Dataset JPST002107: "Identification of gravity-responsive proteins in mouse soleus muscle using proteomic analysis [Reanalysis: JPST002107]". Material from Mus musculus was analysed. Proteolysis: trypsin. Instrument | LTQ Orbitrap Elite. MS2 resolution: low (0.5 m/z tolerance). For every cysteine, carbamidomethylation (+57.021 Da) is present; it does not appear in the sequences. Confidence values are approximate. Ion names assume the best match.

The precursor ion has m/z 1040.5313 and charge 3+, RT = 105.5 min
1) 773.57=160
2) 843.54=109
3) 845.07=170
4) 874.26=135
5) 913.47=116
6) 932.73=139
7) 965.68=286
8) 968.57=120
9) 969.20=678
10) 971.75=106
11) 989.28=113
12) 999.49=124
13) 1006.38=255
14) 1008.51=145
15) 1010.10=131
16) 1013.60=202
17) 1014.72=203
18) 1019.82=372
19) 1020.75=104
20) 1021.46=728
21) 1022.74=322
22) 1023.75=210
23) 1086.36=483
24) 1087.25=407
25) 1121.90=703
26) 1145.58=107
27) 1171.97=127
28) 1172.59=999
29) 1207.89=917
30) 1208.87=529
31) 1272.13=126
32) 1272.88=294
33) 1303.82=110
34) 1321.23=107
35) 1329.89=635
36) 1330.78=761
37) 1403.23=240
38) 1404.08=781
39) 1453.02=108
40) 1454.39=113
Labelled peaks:
- y15^2, 845.07
- y17^2 +LQ, 965.68
- y19^2 +LQ, 1086.36
- y20^2 +A, 1121.90
- y21^2 +T, 1171.97
- y22^2 +A, 1207.89
- y23^2 +E, 1272.13
- y24^2 +D, 1329.89
- y25^2 +M(+15.99), 1403.23
- y26^2 +V, 1453.02
- y26^3, 969.20
- b12, 1303.82
- b21^2, 1145.58
Possible sequences:
  SQVM(+15.99)DEATALQLQEGLTSIEEVTKNLQK (0.90)
PTMs: oxidation on M4
Elemental formula: C131H223N35O50S
Error: +0.5 ppm
Explained intensity: 38%
Bonds covered: 12 of 27
Protein's organism: Mus musculus
Neutral mass: 3118.572 Da